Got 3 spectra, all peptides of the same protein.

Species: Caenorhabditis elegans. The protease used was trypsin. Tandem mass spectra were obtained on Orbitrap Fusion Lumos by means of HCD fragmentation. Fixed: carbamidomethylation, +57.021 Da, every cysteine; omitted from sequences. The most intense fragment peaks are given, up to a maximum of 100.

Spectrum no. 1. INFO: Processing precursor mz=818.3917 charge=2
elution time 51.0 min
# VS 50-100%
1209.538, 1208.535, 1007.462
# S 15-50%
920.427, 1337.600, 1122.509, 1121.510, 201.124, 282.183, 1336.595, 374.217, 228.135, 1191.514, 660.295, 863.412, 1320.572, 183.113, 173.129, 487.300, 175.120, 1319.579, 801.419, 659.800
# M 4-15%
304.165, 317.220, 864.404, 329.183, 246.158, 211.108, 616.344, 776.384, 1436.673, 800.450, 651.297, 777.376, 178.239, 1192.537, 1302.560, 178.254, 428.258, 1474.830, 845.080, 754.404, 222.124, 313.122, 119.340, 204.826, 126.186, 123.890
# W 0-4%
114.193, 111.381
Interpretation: VTVQSNSGSCEIQAR [99%]
Explained peaks: 175.120 y1+, 246.158 y2+, 374.217 y3+, 487.300 y4+, 616.344 y5+, 776.384 y6+, 863.412 y7+, 920.427 y8+, 1007.462 y9+, 1121.510 y10+, 1208.535 y11+, 1336.595 y12+, 201.124 b2+, 428.258 b4+, 1191.514 y11-NH3+, 1319.579 y12-NH3+, 659.800 y12-H2O++, 660.295 y12-NH3++, 183.113 b2-H2O+, 282.183 b3-H2O+, 173.129 a2+, 228.135 int(VQ), 329.183 int(TVQ), 1122.509 y10+ isotope, 1209.538 y11+ isotope, 1320.572 y12-NH3+ isotope

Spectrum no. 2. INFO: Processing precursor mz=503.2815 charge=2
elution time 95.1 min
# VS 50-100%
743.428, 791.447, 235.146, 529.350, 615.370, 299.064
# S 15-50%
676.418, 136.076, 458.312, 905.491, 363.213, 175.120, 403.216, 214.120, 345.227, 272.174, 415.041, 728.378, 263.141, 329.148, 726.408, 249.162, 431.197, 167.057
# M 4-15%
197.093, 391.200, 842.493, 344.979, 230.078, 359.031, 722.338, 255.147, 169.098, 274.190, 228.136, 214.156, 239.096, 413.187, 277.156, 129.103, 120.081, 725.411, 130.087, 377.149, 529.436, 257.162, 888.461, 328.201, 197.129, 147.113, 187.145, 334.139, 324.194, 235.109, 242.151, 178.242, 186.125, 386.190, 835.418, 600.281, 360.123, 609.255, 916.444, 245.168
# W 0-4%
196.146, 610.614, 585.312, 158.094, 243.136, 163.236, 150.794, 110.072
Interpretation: YVQIVMPR [95%]
Explained peaks: 175.120 y1+, 272.174 y2+, 403.216 y3+, 615.370 y5+, 743.428 y6+, 842.493 y7+, 263.141 b2+, 391.200 b3+, 158.094 y1-NH3+, 255.147 y2-NH3+, 386.190 y3-NH3+, 726.408 y6-NH3+, 235.146 a2+, 136.076 imm Y
Another precursor seems to contribute: VNDFALAVR [z=2] - 214.120 b2+, 274.190 y2+, 329.148 b3+, 345.227 y3+, 458.312 y4+, 529.350 y5+, 676.418 y6+, 791.447 y7+, 905.491 y8+

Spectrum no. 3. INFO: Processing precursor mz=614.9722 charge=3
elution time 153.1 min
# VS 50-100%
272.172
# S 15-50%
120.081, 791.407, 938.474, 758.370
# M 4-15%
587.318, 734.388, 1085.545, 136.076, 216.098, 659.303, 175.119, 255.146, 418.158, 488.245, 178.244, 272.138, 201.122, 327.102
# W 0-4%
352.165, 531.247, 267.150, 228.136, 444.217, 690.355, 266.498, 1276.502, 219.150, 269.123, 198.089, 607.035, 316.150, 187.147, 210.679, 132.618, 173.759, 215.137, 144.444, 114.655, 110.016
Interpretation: SQSDIQVFFGFVTDPR [99%]
Explained peaks: 175.119 y1+, 272.172 y2+, 488.245 y4+, 587.318 y5+, 734.388 y6+, 791.407 y7+, 938.474 y8+, 1085.545 y9+, 216.098 b2+, 418.158 b4+, 531.247 b5+, 659.303 b6+, 758.370 b7+, 255.146 y2-NH3+, 198.089 b2-H2O+, 201.122 int(VT), 228.136 int(QV), 316.150 int(SDI), 352.165 int(FFG), 120.081 imm F

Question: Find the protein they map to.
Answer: C-type LECtin (hrg-11.3, G5ECR0).